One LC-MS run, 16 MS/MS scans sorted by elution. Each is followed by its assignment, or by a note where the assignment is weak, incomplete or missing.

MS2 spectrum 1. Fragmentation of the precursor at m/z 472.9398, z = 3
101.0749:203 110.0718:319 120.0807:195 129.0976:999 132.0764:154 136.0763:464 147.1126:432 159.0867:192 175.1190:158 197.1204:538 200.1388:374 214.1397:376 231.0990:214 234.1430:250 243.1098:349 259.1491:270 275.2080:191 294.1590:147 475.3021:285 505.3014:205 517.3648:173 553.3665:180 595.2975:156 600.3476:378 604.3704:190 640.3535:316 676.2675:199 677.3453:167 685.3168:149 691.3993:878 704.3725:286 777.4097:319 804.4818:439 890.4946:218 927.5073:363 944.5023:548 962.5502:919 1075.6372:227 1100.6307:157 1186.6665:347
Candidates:
  NISPLIHHITNR at M+2, 75%
Annotated peaks: 110.0718 is immonium H, 175.1190 is y1, 200.1388 is a2, 640.3535 is y5, 777.4097 is y6, 890.4946 is y7, 1100.6307 is y9

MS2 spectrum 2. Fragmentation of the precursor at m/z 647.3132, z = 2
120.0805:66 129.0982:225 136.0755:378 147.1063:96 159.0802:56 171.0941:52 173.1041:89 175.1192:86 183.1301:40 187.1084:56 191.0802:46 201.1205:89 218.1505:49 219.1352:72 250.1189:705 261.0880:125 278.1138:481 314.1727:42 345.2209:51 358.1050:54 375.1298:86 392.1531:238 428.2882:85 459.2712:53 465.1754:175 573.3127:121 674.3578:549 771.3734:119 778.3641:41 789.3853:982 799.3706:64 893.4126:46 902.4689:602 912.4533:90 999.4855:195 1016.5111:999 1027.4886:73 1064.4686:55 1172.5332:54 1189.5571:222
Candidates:
  NYNIDTNNVGR[+14.0157], 50%
Annotated peaks: 136.0755 is immonium Y, 250.1189 is a2, 261.0880 is b2-17, 278.1138 is b2, 345.2209 is y3, 375.1298 is b3-17, 392.1531 is b3, 459.2712 is y4, 573.3127 is y5, 674.3578 is y6, 771.3734 is y7-18, 789.3853 is y7, 902.4689 is y8, 999.4855 is y9-17, 1016.5111 is y9

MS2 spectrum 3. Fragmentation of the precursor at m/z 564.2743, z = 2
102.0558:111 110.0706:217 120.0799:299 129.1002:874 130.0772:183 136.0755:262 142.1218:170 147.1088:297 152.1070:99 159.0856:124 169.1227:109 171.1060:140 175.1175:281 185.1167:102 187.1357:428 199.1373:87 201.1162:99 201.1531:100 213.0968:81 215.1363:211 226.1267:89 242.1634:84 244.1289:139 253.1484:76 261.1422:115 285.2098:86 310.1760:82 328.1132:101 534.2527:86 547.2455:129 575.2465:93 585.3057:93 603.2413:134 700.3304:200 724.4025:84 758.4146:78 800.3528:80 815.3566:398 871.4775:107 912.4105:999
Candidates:
  LTPDDQFYK at M+1, 99%
Intensity explained: 38%
Annotated peaks: 120.0799 is immonium F, 136.0755 is immonium Y, 215.1363 is b2, 310.1760 is y2, 328.1132 is internal PDD, 585.3057 is y4, 603.2413 is internal PDDQF, 700.3304 is y5, 800.3528 is b7-17, 815.3566 is y6, 912.4105 is y7

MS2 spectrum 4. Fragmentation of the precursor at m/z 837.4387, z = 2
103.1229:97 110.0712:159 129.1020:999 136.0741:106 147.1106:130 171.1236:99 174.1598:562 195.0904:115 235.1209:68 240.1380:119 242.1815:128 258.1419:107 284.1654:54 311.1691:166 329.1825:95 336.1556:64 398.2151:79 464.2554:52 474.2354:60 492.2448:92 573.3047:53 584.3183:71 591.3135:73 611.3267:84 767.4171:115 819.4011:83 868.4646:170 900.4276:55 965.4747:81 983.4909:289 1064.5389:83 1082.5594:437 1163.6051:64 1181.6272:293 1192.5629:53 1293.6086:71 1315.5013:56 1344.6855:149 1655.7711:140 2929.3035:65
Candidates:
  GVTAYVVDTGVNVNHK at M+1, 99%
Intensity explained: 67%
Annotated peaks: 110.0712 is immonium H, 129.1020 is a2, 136.0741 is immonium Y, 147.1106 is y1, 258.1419 is b3, 311.1691 is b4-18, 329.1825 is b4, 336.1556 is internal TAY, 398.2151 is y3, 474.2354 is b5-18, 492.2448 is b5, 573.3047 is b6-18, 591.3135 is b6, 611.3267 is y5, 767.4171 is y7, 868.4646 is y8, 965.4747 is y9-18, 983.4909 is y9, 1064.5389 is y10-18, 1082.5594 is y10, 1181.6272 is y11, 1344.6855 is y12

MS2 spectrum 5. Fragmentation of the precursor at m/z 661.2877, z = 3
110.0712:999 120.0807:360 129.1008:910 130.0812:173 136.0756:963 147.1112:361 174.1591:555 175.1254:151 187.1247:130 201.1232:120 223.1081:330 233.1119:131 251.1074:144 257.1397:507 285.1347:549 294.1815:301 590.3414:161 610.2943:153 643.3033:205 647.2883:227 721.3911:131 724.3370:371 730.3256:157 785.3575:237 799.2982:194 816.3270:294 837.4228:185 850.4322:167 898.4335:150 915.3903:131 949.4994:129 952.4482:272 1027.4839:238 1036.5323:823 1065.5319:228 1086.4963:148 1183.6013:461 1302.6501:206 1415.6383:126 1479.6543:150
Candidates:
  YSSYSELNEIM[+15.9949]HDYGR at M+2, 40%
Annotated peaks: 110.0712 is immonium H, 136.0756 is immonium Y, 223.1081 is a2, 251.1074 is b2, 647.2883 is y5, 730.3256 is y6-64, 1086.4963 is y9-64, 1479.6543 is y12

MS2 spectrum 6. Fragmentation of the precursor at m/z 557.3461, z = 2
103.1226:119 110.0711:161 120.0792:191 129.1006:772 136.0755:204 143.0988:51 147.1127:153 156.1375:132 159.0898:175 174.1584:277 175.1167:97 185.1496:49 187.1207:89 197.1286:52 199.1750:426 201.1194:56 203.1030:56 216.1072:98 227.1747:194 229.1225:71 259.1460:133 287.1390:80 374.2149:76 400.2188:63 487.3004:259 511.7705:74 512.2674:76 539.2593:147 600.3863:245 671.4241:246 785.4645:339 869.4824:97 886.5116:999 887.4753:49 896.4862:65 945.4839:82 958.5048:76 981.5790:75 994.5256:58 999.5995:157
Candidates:
  ILTNALLQAR at M+1, 99%
Intensity explained: 42%
Annotated peaks: 175.1167 is y1, 227.1747 is b2, 374.2149 is y3, 400.2188 is internal LTNA, 487.3004 is y4, 600.3863 is y5, 671.4241 is y6, 785.4645 is y7, 869.4824 is y8-17, 886.5116 is y8, 981.5790 is y9-18, 999.5995 is y9

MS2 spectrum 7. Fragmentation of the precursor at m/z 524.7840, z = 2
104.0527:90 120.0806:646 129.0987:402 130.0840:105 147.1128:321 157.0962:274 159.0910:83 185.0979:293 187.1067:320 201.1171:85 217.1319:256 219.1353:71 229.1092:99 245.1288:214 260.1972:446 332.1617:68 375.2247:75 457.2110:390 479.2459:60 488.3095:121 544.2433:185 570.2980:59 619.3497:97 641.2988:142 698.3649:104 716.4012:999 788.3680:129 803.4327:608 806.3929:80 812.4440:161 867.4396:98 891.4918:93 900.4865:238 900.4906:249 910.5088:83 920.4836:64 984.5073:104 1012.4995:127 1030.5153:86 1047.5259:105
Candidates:
  FPSPMLDIK at M+1, 99%
Intensity explained: 61%
Annotated peaks: 104.0527 is immonium M, 120.0806 is immonium F, 130.0840 is y1-17, 147.1128 is y1, 217.1319 is a2, 245.1288 is b2, 260.1972 is y2, 332.1617 is b3, 375.2247 is y3, 457.2110 is internal PMLD, 488.3095 is y4, 570.2980 is internal PMLDI, 619.3497 is y5, 641.2988 is internal PSPMLD, 716.4012 is y6, 788.3680 is b7, 803.4327 is y7, 900.4865 is y8

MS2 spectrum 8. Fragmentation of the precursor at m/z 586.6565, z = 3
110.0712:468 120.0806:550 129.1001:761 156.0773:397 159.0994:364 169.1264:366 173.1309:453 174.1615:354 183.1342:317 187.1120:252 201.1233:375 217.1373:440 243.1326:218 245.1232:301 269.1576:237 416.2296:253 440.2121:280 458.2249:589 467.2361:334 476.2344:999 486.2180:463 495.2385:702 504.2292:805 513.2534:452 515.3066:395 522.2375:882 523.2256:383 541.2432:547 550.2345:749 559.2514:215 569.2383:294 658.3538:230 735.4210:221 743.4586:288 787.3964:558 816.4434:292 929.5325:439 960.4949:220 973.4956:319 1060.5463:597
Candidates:
  PDNLELLEVNVHLPR, 45%
Annotated peaks: 110.0712 is immonium H, 440.2121 is b4, 735.4210 is y6

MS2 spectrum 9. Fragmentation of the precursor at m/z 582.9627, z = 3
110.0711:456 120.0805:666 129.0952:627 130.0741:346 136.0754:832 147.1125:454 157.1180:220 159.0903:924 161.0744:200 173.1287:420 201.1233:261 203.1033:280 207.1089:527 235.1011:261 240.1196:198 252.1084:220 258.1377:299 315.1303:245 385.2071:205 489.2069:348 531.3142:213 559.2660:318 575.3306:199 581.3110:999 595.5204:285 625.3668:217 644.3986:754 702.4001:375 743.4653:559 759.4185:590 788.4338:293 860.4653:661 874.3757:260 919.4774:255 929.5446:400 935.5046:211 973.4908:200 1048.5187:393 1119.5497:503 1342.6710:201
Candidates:
  LSGEQLAEMYHELVK, 99%
Intensity explained: 29%
Cleavage: one end was not made by the enzyme
Annotated peaks: 110.0711 is immonium H, 136.0754 is immonium Y, 147.1125 is y1, 173.1287 is a2, 201.1233 is b2, 315.1303 is internal GEQ, 625.3668 is y5, 788.4338 is y6, 919.4774 is y7, 1048.5187 is y8, 1119.5497 is y9, 1342.6710 is y11-18

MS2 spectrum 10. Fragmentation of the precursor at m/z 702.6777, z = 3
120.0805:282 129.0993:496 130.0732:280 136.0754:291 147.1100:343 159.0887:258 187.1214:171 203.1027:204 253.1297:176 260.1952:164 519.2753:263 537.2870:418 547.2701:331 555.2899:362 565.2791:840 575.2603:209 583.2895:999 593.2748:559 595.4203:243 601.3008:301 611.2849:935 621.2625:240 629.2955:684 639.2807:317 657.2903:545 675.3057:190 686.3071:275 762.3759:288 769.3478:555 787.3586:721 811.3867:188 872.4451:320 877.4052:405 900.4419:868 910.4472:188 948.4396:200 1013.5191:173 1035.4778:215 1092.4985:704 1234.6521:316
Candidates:
  GRDDLETLLGSADSNDWIK at M+1, 99%
Intensity explained: 35%
Annotated peaks: 147.1100 is y1, 159.0887 is immonium W, 260.1952 is y2, 686.3071 is b6, 762.3759 is y6, 769.3478 is b7-18, 787.3586 is b7, 872.4451 is a8, 877.4052 is y7, 900.4419 is b8, 948.4396 is y8, 1013.5191 is b9, 1035.4778 is y9, 1092.4985 is y10

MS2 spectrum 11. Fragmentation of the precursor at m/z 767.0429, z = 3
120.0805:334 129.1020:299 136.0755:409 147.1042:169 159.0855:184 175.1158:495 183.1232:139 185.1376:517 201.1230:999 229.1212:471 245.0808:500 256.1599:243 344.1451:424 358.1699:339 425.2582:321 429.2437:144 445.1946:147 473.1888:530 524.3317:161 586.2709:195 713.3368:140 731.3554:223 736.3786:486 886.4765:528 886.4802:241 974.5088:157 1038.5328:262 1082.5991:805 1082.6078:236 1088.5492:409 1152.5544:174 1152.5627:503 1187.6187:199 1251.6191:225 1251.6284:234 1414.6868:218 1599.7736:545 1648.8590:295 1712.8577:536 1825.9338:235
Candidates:
  DLDEILANYVNTM[+15.9949]EHVHLR at M+1, 98%
Intensity explained: 47%
Annotated peaks: 136.0755 is immonium Y, 175.1158 is y1, 201.1230 is a2, 229.1212 is b2, 344.1451 is b3, 425.2582 is y3, 445.1946 is a4, 473.1888 is b4, 524.3317 is y4, 586.2709 is b5, 1152.5544 is y9, 1251.6284 is y10, 1414.6868 is y11, 1599.7736 is y13, 1648.8590 is y14-64, 1712.8577 is y14, 1825.9338 is y15

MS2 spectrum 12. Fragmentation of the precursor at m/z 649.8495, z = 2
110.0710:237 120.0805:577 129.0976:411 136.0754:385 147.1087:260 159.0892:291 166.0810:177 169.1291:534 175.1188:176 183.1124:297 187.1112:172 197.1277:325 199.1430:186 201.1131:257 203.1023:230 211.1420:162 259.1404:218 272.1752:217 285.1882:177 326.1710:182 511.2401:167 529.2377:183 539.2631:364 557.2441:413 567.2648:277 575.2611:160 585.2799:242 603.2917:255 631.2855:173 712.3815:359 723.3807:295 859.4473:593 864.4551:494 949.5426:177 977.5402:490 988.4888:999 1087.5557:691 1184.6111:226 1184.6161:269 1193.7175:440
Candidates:
  IPVEFGSFFVR at M+1, 99%
Intensity explained: 31%
Annotated peaks: 120.0805 is immonium F, 175.1188 is y1, 211.1420 is b2, 326.1710 is internal PVE, 712.3815 is y6, 859.4473 is y7, 988.4888 is y8, 1087.5557 is y9, 1184.6111 is y10

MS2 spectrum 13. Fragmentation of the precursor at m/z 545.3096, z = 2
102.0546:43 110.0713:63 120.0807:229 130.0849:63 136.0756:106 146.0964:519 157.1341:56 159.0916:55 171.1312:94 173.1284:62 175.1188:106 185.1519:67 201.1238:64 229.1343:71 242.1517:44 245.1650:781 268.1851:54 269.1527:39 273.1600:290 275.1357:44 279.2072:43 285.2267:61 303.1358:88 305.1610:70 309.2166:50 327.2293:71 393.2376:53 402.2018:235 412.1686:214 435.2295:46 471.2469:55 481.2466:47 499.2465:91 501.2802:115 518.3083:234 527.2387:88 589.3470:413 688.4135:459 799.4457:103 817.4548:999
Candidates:
  [+26.0157]-VFEVAPVFR, 80%
Annotated peaks: 102.0546 is immonium E, 120.0807 is immonium F, 175.1188 is y1, 245.1650 is a2, 273.1600 is b2, 305.1610 is y2-17, 402.2018 is b3, 518.3083 is y4, 589.3470 is y5, 688.4135 is y6, 799.4457 is y7-18, 817.4548 is y7

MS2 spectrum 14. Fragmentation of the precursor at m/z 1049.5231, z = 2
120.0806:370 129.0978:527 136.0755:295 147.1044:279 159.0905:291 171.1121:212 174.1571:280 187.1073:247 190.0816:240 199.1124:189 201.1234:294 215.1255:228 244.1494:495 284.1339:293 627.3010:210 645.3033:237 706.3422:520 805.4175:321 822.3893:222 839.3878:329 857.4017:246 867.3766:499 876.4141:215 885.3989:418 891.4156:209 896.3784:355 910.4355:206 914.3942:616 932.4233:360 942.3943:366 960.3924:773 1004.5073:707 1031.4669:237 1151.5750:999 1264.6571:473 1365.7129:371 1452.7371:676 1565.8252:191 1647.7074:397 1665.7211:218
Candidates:
  TSVDELSTLFAQVGFEEPK at M+1, 90%
Intensity explained: 35%
Annotated peaks: 120.0806 is immonium F, 627.3010 is b6-18, 645.3033 is b6, 706.3422 is y6, 805.4175 is y7, 1004.5073 is y9, 1151.5750 is y10, 1264.6571 is y11, 1365.7129 is y12, 1452.7371 is y13, 1565.8252 is y14

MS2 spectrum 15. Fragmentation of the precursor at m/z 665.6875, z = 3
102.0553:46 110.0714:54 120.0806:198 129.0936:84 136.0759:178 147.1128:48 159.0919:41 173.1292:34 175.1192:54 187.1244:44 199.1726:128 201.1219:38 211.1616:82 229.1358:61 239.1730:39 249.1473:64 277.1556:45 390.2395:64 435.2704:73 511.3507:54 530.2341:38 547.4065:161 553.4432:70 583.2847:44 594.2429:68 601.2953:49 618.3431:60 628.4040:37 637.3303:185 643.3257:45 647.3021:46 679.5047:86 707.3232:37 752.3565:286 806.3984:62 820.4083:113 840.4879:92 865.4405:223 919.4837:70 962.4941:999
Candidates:
  ILYLDSDVLPLDSDIFR at M+1, 99%
Intensity explained: 61%
Annotated peaks: 120.0806 is immonium F, 136.0759 is immonium Y, 175.1192 is y1, 277.1556 is internal LY, 390.2395 is b3, 435.2704 is y3, 618.3431 is b5, 637.3303 is y5, 752.3565 is y6, 820.4083 is b7, 865.4405 is y7, 919.4837 is b8, 962.4941 is y8

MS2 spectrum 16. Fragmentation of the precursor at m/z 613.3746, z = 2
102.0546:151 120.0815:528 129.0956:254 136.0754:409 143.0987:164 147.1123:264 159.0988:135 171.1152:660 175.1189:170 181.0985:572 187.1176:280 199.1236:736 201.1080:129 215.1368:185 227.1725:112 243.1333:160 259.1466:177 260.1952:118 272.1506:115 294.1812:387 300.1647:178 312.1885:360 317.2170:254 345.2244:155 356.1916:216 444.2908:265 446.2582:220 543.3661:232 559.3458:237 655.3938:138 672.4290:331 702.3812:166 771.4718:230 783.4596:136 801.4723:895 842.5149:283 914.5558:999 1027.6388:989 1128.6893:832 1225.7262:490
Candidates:
  PTLIELLEGLK, 99%
Intensity explained: 59%
Cleavage: one end was not made by the enzyme
Annotated peaks: 102.0546 is immonium E, 147.1123 is y1, 171.1152 is a2, 181.0985 is b2-18, 215.1368 is internal TL, 243.1333 is internal IE, 260.1952 is y2, 294.1812 is b3-18, 312.1885 is b3, 317.2170 is y3, 446.2582 is y4, 559.3458 is y5, 655.3938 is y6-17, 672.4290 is y6, 783.4596 is y7-18, 801.4723 is y7, 914.5558 is y8, 1027.6388 is y9, 1128.6893 is y10

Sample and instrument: Protease used: trypsin.